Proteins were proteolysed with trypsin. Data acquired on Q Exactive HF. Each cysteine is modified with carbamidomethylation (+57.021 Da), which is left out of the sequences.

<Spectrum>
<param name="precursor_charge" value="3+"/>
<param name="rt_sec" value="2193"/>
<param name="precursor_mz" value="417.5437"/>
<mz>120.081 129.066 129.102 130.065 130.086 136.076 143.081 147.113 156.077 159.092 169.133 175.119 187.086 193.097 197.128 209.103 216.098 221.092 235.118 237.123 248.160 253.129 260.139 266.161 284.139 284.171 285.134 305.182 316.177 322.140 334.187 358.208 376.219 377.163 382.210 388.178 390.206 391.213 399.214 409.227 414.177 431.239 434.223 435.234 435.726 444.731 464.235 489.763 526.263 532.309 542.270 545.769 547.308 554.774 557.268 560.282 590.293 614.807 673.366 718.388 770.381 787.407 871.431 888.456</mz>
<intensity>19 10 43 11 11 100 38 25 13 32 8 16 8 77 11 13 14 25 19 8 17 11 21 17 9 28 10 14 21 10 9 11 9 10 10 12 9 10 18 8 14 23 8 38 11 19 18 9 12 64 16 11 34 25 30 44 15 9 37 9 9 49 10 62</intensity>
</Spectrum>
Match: AAGYTNIEFHK
Match probability: 0.99
Modifications: none; Elemental formula: C57H83N15O17; Monoisotopic mass: 1249.6091 Da; Precursor error: +0.1 ppm; Share of listed intensity explained: 59%; Cleavages seen: 10 of 10
Labelled peaks: 120.08 is imm(F), 129.07 is int. AG, 129.10 is y1-18, 130.09 is y1-17, 136.08 is imm(Y), 143.08 is b2, 147.11 is y1, 193.10 is int. GY-28, 216.10 is int. TN, 221.09 is int. GY, 266.16 is y2-18, 284.17 is y2, 285.13 is int. FH, 322.14 is int. GYT, 414.18 is int. EFH, 431.24 is y3, 435.73 is y7-18(2+), 444.73 is y7(2+), 526.26 is y8(2+), 542.27 is y4-18, 545.77 is y9-18(2+), 554.77 is y9(2+), 560.28 is y4, 590.29 is y10(2+), 673.37 is y5, 770.38 is y6-17, 787.41 is y6, 871.43 is y7-17, 888.46 is y7
Looks chimeric with: HPVTPWGVQTK (3+), giving 235.12 is b2, 248.16 is y2, 334.19 is b3, 376.22 is y3, 435.23 is b4, 532.31 is y5, 718.39 is y6